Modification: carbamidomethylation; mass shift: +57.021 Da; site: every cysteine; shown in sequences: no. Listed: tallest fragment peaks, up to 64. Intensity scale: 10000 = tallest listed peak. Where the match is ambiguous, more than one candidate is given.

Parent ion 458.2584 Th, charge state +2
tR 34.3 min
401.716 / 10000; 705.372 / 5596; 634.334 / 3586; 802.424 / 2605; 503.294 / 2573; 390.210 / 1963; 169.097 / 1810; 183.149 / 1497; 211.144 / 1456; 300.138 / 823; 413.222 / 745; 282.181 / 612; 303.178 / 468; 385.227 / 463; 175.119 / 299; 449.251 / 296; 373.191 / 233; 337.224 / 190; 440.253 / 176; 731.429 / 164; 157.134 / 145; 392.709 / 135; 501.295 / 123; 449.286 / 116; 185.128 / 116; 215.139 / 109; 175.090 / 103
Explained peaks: 175.119 -> y1 +R; 303.178 -> y3 +GA; 390.210 -> y4 +S; 503.294 -> y5 +L; 634.334 -> y6 +M; 705.372 -> y7 +A; 802.424 -> y8 +P; 401.716 -> y8 2+; 211.144 -> b2 +LP; 282.181 -> b3 +A; 413.222 -> b4 +M; 392.709 -> y8-H2O 2+; 183.149 -> a2; 385.227 -> a4; 449.251 -> prec-H2O 2+; 169.097 -> int(PA); 300.138 -> int(PAM)
Proposed sequence: LPAMLSGAR
Confidence: very high
Precursor error: +1.6 ppm
Matched intensity: 96%
Backbone bonds with an ion: 7 of 8
From protein: AP2 domain transcription factor AP2XII-1 (AP2XII1, S8EQW3)
Species: Toxoplasma gondii
Observed mass: 914.502 Da
Order not fixed by the main ion series: G7-A8

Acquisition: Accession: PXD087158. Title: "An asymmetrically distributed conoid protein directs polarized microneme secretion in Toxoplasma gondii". The biological material was derived from Toxoplasma gondii ME49. Recorded for this sample: extract: streptavidin enrichment of biotinylated proteins, in-gel tryptic digest. For digestion, trypsin was used.